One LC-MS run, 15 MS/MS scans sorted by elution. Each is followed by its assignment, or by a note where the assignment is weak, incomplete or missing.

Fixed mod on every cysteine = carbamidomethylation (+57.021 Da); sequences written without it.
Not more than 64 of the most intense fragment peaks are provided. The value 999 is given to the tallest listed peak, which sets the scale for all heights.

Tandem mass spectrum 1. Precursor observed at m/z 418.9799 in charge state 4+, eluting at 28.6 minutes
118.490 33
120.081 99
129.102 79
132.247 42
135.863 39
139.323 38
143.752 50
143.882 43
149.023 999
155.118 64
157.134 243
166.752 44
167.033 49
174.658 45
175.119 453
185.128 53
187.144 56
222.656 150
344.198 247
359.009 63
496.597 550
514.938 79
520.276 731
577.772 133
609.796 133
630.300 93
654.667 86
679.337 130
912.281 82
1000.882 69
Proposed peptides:
* LAIRECIENEIRR isolated at M+1 (0.99)
Chemical formula: C69H122N24O22S; Monoisotopic mass: 1670.8886 Da; Observed mass: 1671.890 Da (M+1 peak); Stretches of unproven order: I3-R4, E5-E8, N9-E10, I11-R12
Fragment matches: {"157.134": "a2", "175.119": "y1", "185.128": "b2", "222.656": "y3++", "344.198": "y5++", "496.597": "y11+++", "520.276": "y12+++", "609.796": "y9++", "679.337": "y10-NH3++"}

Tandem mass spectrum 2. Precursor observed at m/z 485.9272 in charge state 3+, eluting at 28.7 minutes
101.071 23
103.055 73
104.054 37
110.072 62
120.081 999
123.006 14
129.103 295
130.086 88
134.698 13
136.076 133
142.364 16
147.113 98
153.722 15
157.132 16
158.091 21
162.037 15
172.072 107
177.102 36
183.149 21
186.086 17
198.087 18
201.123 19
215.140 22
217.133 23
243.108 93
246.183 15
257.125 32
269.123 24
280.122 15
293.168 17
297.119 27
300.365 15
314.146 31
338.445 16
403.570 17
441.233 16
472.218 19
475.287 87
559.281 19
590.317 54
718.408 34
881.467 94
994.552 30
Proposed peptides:
* FGNAALYKDLGSAK isolated at M+1 (0.90)
Chemical formula: C66H103N17O20; Monoisotopic mass: 1453.7565 Da; Observed mass: 1454.760 Da (M+1 peak); Stretches of unproven order: F1-A5, L10-A13
Fragment matches: {"120.081": "imm F", "129.103": "y1-H2O", "130.086": "y1-NH3", "136.076": "imm Y", "147.113": "y1", "158.091": "int. NA-CO", "172.072": "int. GN", "177.102": "a2", "186.086": "int. NA", "201.123": "y2-NH3", "243.108": "int. GNA", "257.125": "int. NAA", "314.146": "int. GNAA", "441.233": "y8++", "475.287": "y5", "590.317": "y6", "718.408": "y7", "881.467": "y8", "994.552": "y9"}

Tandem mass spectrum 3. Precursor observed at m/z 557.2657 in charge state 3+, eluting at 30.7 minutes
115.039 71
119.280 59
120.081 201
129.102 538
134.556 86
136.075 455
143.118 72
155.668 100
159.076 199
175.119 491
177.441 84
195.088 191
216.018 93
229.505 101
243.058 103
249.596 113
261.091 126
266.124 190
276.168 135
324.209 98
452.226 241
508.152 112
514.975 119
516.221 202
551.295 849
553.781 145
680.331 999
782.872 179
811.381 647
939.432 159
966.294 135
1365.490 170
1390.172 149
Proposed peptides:
* GHAYSLTGAMEVNYR isolated at M+1 (0.99)
Chemical formula: C72H109N21O23S; Monoisotopic mass: 1667.7726 Da; Observed mass: 1668.775 Da (M+1 peak); Stretches of unproven order: G1-H2, Y4-S5, L6-T7, G8-A9, N13-Y14
Fragment matches: {"136.075": "imm Y", "159.076": "int. TG", "175.119": "y1", "195.088": "b2", "261.091": "int. ME", "266.124": "b3", "452.226": "y3", "516.221": "b5", "551.295": "y4", "680.331": "y5", "811.381": "y6", "939.432": "y8"}

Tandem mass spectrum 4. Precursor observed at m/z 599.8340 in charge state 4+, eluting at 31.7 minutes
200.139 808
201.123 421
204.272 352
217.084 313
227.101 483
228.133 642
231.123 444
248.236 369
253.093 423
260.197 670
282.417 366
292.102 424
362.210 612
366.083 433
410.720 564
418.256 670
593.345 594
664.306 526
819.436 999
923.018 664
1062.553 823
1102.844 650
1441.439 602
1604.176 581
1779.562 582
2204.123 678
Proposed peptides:
* GIKHDTVNINLKDKPEWFLK isolated at M+1 (0.90)
Chemical formula: C111H175N29O30; Monoisotopic mass: 2394.3060 Da; Observed mass: 2395.307 Da (M+1 peak); Stretches of unproven order: G1-D5, T6-K12, D13-K14, P15-E16, W17-F18, L19-K20
Fragment matches: {"260.197": "y2", "418.256": "b4-H2O", "593.345": "y4", "819.436": "y6", "923.018": "y15++", "1062.553": "y8"}

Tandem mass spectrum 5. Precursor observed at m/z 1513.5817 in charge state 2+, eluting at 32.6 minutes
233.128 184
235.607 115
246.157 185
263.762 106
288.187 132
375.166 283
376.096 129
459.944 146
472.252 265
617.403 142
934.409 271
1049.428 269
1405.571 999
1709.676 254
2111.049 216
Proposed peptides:
* TCPYNMEYQECGSPCVDTCSNPEAR isolated at M+1 (0.90)
Chemical formula: C120H181N35O47S5; Monoisotopic mass: 3024.1453 Da; Observed mass: 3025.149 Da (M+1 peak); Stretches of unproven order: T1-E10, C11-S13, P14-V16, T18-N21, P22-E23, A24-R25
Fragment matches: {"246.157": "y2", "375.166": "int. PYN", "472.252": "y4", "934.409": "y8", "1049.428": "y9", "1405.571": "y12", "1709.676": "y15"}

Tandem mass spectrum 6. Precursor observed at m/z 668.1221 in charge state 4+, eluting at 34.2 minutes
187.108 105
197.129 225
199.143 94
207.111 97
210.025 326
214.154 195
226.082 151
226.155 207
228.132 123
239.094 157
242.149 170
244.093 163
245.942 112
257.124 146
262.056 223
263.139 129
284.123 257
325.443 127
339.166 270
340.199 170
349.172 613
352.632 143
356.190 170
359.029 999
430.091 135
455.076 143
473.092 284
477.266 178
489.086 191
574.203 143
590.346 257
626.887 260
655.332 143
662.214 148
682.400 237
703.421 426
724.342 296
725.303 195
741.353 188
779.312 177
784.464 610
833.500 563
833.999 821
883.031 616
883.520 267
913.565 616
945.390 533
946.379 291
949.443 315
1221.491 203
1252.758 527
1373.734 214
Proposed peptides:
* QLNEGQAYVVSVQPKNPLIIKSDK isolated at M+1 (0.90)
Chemical formula: C119H198N32O37; Monoisotopic mass: 2667.4596 Da; Observed mass: 2668.459 Da (M+1 peak); Stretches of unproven order: Q1-L2, E4-A7, V10-Q13, P14-N16, P17-I19, S22-K24
Fragment matches: {"214.154": "a2", "242.149": "b2", "257.124": "int. GQA", "339.166": "b3-NH3", "340.199": "int. PKN", "349.172": "y3", "356.190": "b3", "477.266": "y4", "590.346": "y5", "626.887": "y11++", "682.400": "y12-NH3++", "741.353": "b7", "833.500": "y15++", "833.999": "y15++ iso1", "883.031": "y16++", "913.565": "y8", "1252.758": "y11"}

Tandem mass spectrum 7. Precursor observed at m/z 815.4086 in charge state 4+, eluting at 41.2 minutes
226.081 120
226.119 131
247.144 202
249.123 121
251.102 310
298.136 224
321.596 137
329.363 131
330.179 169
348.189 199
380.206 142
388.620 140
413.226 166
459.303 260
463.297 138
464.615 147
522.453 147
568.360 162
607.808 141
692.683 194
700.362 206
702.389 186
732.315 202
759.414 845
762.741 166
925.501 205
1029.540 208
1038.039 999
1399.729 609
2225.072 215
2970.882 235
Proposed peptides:
* VFTLDSLDYEPEAGAIHPGGSTAAVGGADGKVR isolated at M+1 (0.60)
Observed mass: 3257.605 Da (M+1 peak)
Fragment matches: {"247.144": "b2", "249.123": "int. FT", "330.179": "b3-H2O", "348.189": "b3", "380.206": "y8++", "459.303": "y4", "700.362": "y16++", "702.389": "y7", "759.414": "y8", "1029.540": "y23-NH3++", "1038.039": "y23++", "1399.729": "y16"}

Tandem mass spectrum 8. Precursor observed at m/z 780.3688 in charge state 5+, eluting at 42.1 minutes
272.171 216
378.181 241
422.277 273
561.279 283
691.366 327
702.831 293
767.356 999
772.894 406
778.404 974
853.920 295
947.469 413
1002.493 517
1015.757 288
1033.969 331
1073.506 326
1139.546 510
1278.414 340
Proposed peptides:
* DGREVKSDVTSTEELANGDWYYQIHSHLEYTPR isolated at M+2 (0.45)
* DGREVKSDVTSTEELAN[Deamidated]GDWYYQIHSHLEYTPR isolated at M+1 (0.10)
A deamidated peptide is hard to tell from a heavier isotope of the unmodified one.
Observed mass: 3896.808 Da (M+2 peak)
Fragment matches (first sequence): {"272.171": "y2", "378.181": "b7-NH3++", "561.279": "y9-H2O++", "702.831": "b13++", "767.356": "b14++", "778.404": "y6", "853.920": "y13++", "1002.493": "y8", "1139.546": "y9"}

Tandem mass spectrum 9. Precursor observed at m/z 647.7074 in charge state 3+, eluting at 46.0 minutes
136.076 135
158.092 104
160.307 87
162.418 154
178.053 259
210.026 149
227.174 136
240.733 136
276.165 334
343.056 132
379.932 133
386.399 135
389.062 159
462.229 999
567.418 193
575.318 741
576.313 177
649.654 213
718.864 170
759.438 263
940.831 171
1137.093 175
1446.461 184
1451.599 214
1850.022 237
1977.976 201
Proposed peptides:
* LLKIVIEDEQLALGETR isolated at M+1 (0.90)
Chemical formula: C86H150N22O28; Monoisotopic mass: 1939.0990 Da; Observed mass: 1940.100 Da (M+1 peak); Stretches of unproven order: K3-V5, I6-Q10, L11-A12, G14-E15, T16-R17
Fragment matches: {"158.092": "y1-NH3", "227.174": "b2", "276.165": "y2", "462.229": "y4", "567.418": "b5", "575.318": "y5", "759.438": "y7"}

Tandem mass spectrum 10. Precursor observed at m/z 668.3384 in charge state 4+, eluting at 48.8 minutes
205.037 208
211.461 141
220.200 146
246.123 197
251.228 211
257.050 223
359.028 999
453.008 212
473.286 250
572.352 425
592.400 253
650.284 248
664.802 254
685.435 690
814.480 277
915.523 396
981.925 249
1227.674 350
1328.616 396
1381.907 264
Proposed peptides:
* SWKGSDHEASLEPSELTELVNAIR isolated at M+2 (0.60)
Observed mass: 2669.324 Da (M+2 peak)
Fragment matches: {"246.123": "a2", "473.286": "y4", "572.352": "y5", "685.435": "y6", "814.480": "y7", "915.523": "y8", "1227.674": "y11-NH3"}

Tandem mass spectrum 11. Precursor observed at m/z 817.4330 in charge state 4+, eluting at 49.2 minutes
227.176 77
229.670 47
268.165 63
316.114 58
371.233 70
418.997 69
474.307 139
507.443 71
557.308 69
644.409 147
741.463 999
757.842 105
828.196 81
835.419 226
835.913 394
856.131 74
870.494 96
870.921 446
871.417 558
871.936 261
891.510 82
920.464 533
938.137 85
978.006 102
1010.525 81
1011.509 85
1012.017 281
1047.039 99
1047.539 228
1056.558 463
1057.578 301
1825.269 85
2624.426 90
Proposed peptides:
* IITVEDHYREGGLGEAVLSAVGEEPGIVVTR isolated at M+1 (0.90)
Chemical formula: C143H233N39O48; Monoisotopic mass: 3264.6990 Da; Observed mass: 3265.703 Da (M+1 peak); Stretches of unproven order: T3-E15, L18-V21, G22-E23, G26-I27, V28-R31
Fragment matches: {"227.176": "b2", "268.165": "int. PGI", "316.114": "int. GEE", "371.233": "y7++", "474.307": "y4", "644.409": "y6", "741.463": "y7", "835.419": "b15++", "870.494": "y8", "870.921": "b16++", "871.417": "b16++ iso1", "920.464": "b17++", "1011.509": "b19-H2O++", "1012.017": "b19-NH3++", "1047.039": "b20-H2O++", "1047.539": "b20-NH3++", "1056.558": "y10"}

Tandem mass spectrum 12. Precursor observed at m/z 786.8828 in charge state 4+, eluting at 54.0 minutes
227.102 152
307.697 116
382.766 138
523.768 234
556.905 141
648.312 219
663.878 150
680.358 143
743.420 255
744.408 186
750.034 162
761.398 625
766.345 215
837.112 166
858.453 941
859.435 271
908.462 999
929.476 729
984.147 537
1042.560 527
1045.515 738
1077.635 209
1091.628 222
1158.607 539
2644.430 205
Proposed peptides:
* GHPEFSTNRQQDAQEFLLHFINMVER isolated at M+1 (0.55)
Observed mass: 3143.502 Da (M+1 peak)
Fragment matches: {"648.312": "y5", "761.398": "y6", "859.435": "y21+++", "908.462": "y7", "1045.515": "y8", "1158.607": "y9"}

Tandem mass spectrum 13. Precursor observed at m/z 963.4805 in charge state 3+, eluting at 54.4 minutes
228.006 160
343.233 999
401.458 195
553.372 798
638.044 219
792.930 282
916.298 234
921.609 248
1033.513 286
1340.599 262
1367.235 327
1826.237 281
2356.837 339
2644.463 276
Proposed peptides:
* NGESWQLNSCTTAICQDGIVVPLPVK isolated at M+2 (0.55)
Observed mass: 2887.420 Da (M+2 peak)
Fragment matches: {"343.233": "y3", "553.372": "y5", "921.609": "y9"}

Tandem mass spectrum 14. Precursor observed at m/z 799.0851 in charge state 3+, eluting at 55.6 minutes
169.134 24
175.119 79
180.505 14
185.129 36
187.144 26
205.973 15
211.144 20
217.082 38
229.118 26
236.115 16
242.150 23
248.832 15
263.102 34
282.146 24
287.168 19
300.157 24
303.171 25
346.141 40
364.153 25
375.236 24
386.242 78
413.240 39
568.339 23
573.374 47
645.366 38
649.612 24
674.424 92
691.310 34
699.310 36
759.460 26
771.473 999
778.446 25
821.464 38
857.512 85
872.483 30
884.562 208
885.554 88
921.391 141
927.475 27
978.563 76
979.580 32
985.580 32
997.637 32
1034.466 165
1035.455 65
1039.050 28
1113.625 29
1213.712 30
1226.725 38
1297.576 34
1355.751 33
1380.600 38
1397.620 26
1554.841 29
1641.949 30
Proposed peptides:
* GTSSKTEDDLFDTLLPTTIIAR isolated at M+1 (0.90)
Chemical formula: C104H172N26O38; Monoisotopic mass: 2393.2326 Da; Observed mass: 2394.233 Da (M+1 peak); Stretches of unproven order: G1-D9, D12-T13, T18-A21
Fragment matches: {"175.119": "y1", "185.129": "int. IA", "211.144": "int. LP", "217.082": "int. DT", "229.118": "int. DL", "263.102": "int. FD", "282.146": "int. PTT-H2O", "300.157": "int. PTT", "346.141": "int. FDT-H2O", "364.153": "int. FDT", "386.242": "y7++", "413.240": "int. LPTT", "573.374": "y5", "674.424": "y6", "699.310": "b13++", "771.473": "y7", "884.562": "y8", "921.391": "b9", "997.637": "y9", "1034.466": "b10", "1213.712": "y11", "1380.600": "b13-NH3", "1397.620": "b13"}

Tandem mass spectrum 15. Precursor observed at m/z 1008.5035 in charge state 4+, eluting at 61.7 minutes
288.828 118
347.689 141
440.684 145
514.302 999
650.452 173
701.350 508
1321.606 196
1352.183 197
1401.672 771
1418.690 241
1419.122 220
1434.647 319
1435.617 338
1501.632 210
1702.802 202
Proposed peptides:
* GLPISTIKQGAEPPTFTGWFQAWDPKMWETDPLER isolated at M+1 (0.60)
Observed mass: 4029.985 Da (M+1 peak)
Fragment matches: {"514.302": "y4", "701.350": "y11++", "1401.672": "y11", "1702.802": "y13"}

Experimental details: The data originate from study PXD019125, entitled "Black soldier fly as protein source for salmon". The biological material was derived from Salmo salar. Skin mucus soluble protein (20 µg in PBS, pH 8 with ammonium bicarbonate) digested with trypsin overnight; nanoLC (Ultimate 3000) coupled to Q Exactive LC-MS/MS; MaxQuant label-free (MaxLFQ) quantification against salmon proteome. Experimental condition: material: skin mucus; time: 7 weeks of feeding. Proteolysis was carried out with trypsin. Data were collected with HCD fragmentation on Q Exactive.